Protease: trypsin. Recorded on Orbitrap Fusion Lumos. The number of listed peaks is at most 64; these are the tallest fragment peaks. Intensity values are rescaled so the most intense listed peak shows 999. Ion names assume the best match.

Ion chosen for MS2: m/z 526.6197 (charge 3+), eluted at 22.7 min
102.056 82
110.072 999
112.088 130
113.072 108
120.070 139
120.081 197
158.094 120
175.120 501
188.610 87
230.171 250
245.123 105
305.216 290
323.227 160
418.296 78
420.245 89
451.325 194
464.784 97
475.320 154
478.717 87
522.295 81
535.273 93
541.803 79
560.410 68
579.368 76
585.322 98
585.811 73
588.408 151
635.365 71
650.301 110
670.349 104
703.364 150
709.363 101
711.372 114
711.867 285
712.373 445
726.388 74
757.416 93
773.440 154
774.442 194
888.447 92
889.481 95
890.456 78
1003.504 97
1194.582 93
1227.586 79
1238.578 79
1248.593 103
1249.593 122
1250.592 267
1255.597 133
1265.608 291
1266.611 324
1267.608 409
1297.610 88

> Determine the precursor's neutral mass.
1576.837 Da, where the mass equals 3 times (m/z − 1.00728).

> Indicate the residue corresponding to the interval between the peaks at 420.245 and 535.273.
The observed gap, 115.028, agrees with the residue mass of aspartate (D), 115.027.

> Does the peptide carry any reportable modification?
Yes. Modification entry: a TMTpro tag on the N-terminus and a TMTpro tag on K4.

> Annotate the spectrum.
y1 +R at 175.120 | y5^2 at 464.784 | y6^2 +D at 522.295 | b1 +[+304.2071]-D at 420.245 | b2 +D at 535.273 | b3 +D at 650.301 | b4^2 +K[+304.2071] at 541.803 | b5^2 +S at 585.322 | y1-17 at 158.094 | y2-17 at 245.123 | imm. R-17 at 112.088 | imm. F at 120.081 | cleaved tag at 305.216

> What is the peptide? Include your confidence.
1. [+304.2071]-DDDK[+304.2071]SFSR	high, 99%

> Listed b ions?
b1, b2, b3, b4 and b5.